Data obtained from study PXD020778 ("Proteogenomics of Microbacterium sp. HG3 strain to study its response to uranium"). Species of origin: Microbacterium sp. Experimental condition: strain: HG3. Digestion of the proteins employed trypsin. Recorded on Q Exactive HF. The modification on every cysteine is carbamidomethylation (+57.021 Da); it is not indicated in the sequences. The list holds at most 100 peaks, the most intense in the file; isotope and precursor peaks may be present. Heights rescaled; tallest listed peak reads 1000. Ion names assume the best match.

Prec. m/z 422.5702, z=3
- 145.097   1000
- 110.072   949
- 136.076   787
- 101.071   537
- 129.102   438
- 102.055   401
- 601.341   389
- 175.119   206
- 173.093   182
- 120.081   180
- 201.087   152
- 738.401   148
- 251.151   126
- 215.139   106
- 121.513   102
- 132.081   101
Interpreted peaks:
  145.097 a2+
  110.072 imm. H
  101.071 imm. Q
  102.055 imm. E
  601.341 y5+
  175.119 y1+
  173.093 b2+
  201.087 int. AE
  738.401 y6+
  251.151 int. LH
Peptide: TAELLHAQVQR (prob. 0.90)
PTMs: none | Monoisotopic mass: 1264.6888 Da | Precursor mass error: -0.0 ppm | Bonds covered: 4 of 10 | Stretches of unproven order: T1-A2, E3-L5, A7-Q10